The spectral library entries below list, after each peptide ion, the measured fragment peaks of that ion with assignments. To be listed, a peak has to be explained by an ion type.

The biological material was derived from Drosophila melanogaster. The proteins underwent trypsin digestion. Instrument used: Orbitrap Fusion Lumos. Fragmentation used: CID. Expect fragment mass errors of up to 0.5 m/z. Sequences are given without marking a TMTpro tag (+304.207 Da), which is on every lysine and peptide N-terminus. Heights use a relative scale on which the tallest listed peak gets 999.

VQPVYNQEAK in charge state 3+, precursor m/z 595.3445
364.77	67	b4++
390.38	67	y4++
446.40	86	b5++
447.43	144	y5++
451.36	344	y1
503.32	89	b6++
522.39	515	y2
523.31	87	y2 isotope
528.98	133	y6++
532.40	158	b2
567.49	410	b7++
589.42	414	parent-H2O+++
632.08	999	b8++
651.46	226	y3
667.51	480	b9++
728.47	262	b4
729.47	75	b4 isotope
891.56	173	b5
892.50	68	b5 isotope
1005.62	76	b6
P(correct): 99%

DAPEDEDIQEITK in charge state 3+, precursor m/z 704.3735
392.22	115	a1
451.31	531	y1
552.38	875	y2
553.31	166	y2 isotope
560.23	472	a3
586.26	97	b8-H2O++
595.34	97	b8++
659.38	223	b9++
665.43	163	y3
723.89	537	b10++
780.58	999	b11++
794.47	101	y4
831.07	656	b12++
904.65	94	y5-H2O
1076.44	90	b7
1189.55	134	b8
1190.59	80	b8 isotope
P(correct): 99%

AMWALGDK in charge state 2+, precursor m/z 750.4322
376.28	435	b1
451.35	965	y1
507.32	323	b2
566.38	137	y2
623.39	581	y3
665.39	99	a3
693.41	427	b3
736.48	427	y4
737.45	82	y4 isotope
741.46	999	parent-H2O++
764.42	394	b4
765.28	98	b4 isotope
807.50	360	y5
877.48	489	b5
878.48	125	b5 isotope
934.53	149	b6
993.62	317	y6
1049.54	751	b7
1050.58	154	b7 isotope
1124.61	443	y7
1125.67	92	y7 isotope
P(correct): 99%

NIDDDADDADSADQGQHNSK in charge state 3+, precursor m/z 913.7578
538.34	203	y2
552.05	200	y7++
647.40	245	b3
652.42	330	y3
653.38	163	y3 isotope
688.56	648	y10++
762.38	226	b4
781.58	495	y12++
789.47	173	y4
877.44	311	b5
896.44	999	y14++
932.23	256	y15++
989.81	287	y16++
1044.68	236	b17++
1047.26	209	y17++
1063.56	238	b7
1101.83	246	b18++
1178.53	281	b8
1179.57	147	b8 isotope
1364.66	340	b10
1365.67	307	b10 isotope
1637.77	267	b13
1638.72	208	b13 isotope
P(correct): 99%

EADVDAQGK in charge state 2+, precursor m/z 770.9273
434.25	163	b1
451.50	145	y1
508.35	286	y2
618.51	90	y3-H2O
620.31	550	b3
636.35	157	y3
707.52	868	y4
719.44	209	b4
762.15	803	parent-H2O++
822.47	253	y5
834.43	999	b5
835.36	145	b5 isotope
905.53	180	b6
921.55	579	y6
1033.54	308	b7
1036.53	128	y7
1107.60	283	y8
1108.54	108	y8 isotope
P(correct): 99%

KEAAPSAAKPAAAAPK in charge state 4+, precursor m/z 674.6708
451.40	66	y1
469.41	198	b3++
505.00	485	b4++
548.37	403	y2
549.28	122	y2 isotope
589.99	999	b9+++
619.45	118	y3
646.05	160	b11+++
690.47	87	y4
717.02	930	y9++ or b14+++
844.76	432	y12++
880.17	69	y13++
884.35	105	b9++
929.63	286	y7
930.71	109	y7 isotope
1192.73	84	b6
P(correct): 99%